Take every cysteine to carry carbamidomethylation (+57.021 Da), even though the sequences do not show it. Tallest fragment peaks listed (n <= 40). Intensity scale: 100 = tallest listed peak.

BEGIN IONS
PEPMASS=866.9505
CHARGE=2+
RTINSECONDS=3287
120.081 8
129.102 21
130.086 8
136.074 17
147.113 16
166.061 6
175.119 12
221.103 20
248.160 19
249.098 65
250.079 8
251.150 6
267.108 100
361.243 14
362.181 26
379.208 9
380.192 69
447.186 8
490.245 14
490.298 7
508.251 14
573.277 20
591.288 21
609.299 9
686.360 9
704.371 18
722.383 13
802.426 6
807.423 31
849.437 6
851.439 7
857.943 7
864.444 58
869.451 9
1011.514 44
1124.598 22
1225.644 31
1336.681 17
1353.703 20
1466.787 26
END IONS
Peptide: EHLQTLFGPGYELTK, very high
Mods: none; Monoisotopic mass: 1731.8832 Da; Mass error: +1.9 ppm; Explained intensity: 90%; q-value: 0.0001; Order taken from the database: P9-E12
Interpreted peaks: 120.081 is imm. F, 129.102 is y(1)-H2O, 130.086 is y(1)-NH3, 136.074 is imm. Y, 147.113 is y(1), 248.160 is y(2), 249.098 is b(2)-H2O, 251.150 is int HL, 267.108 is b(2), 361.243 is y(3), 362.181 is b(3)-H2O, 379.208 is int HLQ, 380.192 is b(3), 447.186 is int PGYE, 490.245 is b(4)-H2O, 508.251 is b(4), 591.288 is b(5)-H2O, 609.299 is b(5), 704.371 is b(6)-H2O, 722.383 is b(6), 802.426 is y(14) 2+, 807.423 is y(7), 851.439 is b(7)-H2O, 857.943 is precursor-H2O 2+, 864.444 is y(8), 869.451 is b(7), 1011.514 is y(9), 1124.598 is y(10), 1225.644 is y(11), 1336.681 is y(12)-NH3, 1353.703 is y(12), 1466.787 is y(13)

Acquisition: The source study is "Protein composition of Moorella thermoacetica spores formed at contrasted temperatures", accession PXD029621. This one is from Moorella thermoacetica ATCC 39073. Conditions of this sample: strain: ATCC 39073; material: spores; treatment: sporulation at 55 °C; medium: meat liver agar; extract: total spore protein extract. Digestion enzyme: trypsin. Recorded with HCD fragmentation (instrument: Exactive Plus).